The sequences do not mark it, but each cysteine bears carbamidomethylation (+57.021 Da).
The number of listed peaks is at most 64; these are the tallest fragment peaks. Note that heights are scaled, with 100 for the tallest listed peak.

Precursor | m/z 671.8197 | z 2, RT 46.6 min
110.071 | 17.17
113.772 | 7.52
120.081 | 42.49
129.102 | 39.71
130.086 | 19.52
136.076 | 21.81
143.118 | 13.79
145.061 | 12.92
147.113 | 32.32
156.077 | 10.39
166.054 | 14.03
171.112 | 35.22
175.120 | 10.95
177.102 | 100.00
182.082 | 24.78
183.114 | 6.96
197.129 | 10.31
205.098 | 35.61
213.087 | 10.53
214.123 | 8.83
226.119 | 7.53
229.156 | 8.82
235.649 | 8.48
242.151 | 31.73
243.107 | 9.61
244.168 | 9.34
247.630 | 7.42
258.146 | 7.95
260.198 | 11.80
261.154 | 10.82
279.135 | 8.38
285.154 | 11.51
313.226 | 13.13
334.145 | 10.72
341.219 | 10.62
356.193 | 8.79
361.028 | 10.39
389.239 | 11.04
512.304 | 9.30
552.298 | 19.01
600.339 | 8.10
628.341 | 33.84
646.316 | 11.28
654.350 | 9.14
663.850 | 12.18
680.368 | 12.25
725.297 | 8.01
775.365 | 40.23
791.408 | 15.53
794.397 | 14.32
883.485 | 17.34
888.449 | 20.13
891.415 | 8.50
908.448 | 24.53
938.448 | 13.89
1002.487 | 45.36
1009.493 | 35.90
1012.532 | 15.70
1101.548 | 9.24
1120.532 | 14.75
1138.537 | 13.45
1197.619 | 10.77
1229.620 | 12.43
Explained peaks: 147.113 (y1), 260.198 (y2), 389.239 (y3), 552.298 (y4), 680.368 (y5), 794.397 (y6), 908.448 (y7), 1009.493 (y8), 1138.537 (y9), 205.098 (b2), 334.145 (b3), 129.102 (y1-18), 130.086 (y1-17), 891.415 (y7-17), 1120.532 (y9-18), 177.102 (a2), 120.081 (imm(F)), 136.076 (imm(Y))
Proposed peptide: GFETNNQYEIK
Probability correct: 0.99
Not ruled out: none
PTMs: none; Calculated mass: 1341.6201 Da; Matched intensity: 42%; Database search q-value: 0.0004; Peptide ends: one end was not made by the enzyme

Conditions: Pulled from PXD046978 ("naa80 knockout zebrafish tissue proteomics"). The sample under study is from Danio rerio. Zebrafish carrying CRISPR knockout alleles of naa80, the actin N-terminal acetyltransferase, were used to test whether Naa80 acetylates actins in vivo. Skeletal muscle, heart and gut from wild-type, heterozygous and homozygous (two allele) adult fish were analysed by shotgun proteomics to read actin N-terminal acetylation status. Sample details: material: gut; genotype: wild type. The proteins were cleaved with trypsin. Instrument used: Orbitrap Exploris 480. Fragmentation used: HCD.